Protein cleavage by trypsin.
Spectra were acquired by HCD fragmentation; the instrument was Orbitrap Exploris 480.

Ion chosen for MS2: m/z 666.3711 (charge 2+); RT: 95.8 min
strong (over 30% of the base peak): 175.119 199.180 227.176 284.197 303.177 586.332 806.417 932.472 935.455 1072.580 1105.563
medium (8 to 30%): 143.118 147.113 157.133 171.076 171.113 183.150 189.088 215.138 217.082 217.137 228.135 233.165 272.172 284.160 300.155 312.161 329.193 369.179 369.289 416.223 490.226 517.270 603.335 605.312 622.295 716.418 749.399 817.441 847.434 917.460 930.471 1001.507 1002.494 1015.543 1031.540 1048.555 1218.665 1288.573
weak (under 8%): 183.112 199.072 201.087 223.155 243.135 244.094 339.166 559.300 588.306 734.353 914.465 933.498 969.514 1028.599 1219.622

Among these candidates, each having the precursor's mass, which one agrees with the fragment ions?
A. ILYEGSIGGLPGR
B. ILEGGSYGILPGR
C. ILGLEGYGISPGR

Option C. A count of matched b and y ions gives 5 for A, 5 for B and 12 for C.

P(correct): 0.99
Matched peaks: y11 1105.56; a2 199.18; y8 806.42; y9 935.46; b3 284.20; b2 227.18; y6 586.33; y1 175.12; y3-NH3 312.16; int. LG 171.11; y4 416.22; int. LG-CO 143.12; y10 1048.56; y3 329.19; y7 749.40; int. LE-CO 215.14; y9-H2O 917.46; y12 1218.67; int. LE 243.14
Probably mixed in: IDASVIEGFEPR (2+), giving y2 272.17; b3 300.16; y6 734.35; y7 847.43; b9 932.47